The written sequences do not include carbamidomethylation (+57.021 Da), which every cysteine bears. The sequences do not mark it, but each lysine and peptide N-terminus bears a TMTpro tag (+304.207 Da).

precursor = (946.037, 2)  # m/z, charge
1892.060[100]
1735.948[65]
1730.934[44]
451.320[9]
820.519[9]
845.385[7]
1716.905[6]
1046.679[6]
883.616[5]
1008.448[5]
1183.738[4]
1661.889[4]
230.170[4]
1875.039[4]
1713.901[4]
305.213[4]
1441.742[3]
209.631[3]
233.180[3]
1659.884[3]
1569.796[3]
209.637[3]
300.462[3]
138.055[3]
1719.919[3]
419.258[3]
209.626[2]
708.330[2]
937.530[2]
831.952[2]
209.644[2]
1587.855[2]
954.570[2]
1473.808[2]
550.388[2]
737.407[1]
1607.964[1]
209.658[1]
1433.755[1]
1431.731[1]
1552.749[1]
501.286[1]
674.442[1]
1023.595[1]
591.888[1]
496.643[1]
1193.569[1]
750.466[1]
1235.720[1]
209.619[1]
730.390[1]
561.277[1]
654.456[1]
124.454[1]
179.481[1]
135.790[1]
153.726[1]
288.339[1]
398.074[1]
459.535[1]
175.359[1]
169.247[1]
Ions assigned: whole tag = 305.213 | b_1 = 419.258 | y_1 = 451.320 | b_2-H2O = 561.277 | b_3 = 708.330 | b_4 = 845.385 | y_2 = 883.616 | precursor-NH3^2 = 937.530 | b_5 = 1008.448 | y_3 = 1046.679 | y_4 = 1183.738
Top candidate: NCEHYKK (90%)
Mods: only the fixed ones
Monoisotopic mass: 1890.0603 Da
Intensity explained: 13%
Backbone bonds with an ion: 5 of 6
From protein: Serum albumin B-like (LOC112542815, A0A9F5J8J5)
Taxon: Python bivittatus
Precursor neutral mass: 1890.059 Da
Order not shown by the fragments: C2-E3

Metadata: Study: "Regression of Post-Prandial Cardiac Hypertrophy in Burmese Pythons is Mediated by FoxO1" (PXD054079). The sample was taken from Python bivittatus. The sample: material: heart ventricle tissue; mixed: pooled feeding timepoints (TMT multiplex). Proteolysis was carried out with trypsin. Source instrument: Q Exactive HF-X. Processing: isotope clusters collapsed and converted to charge 1; other peaks left as measured.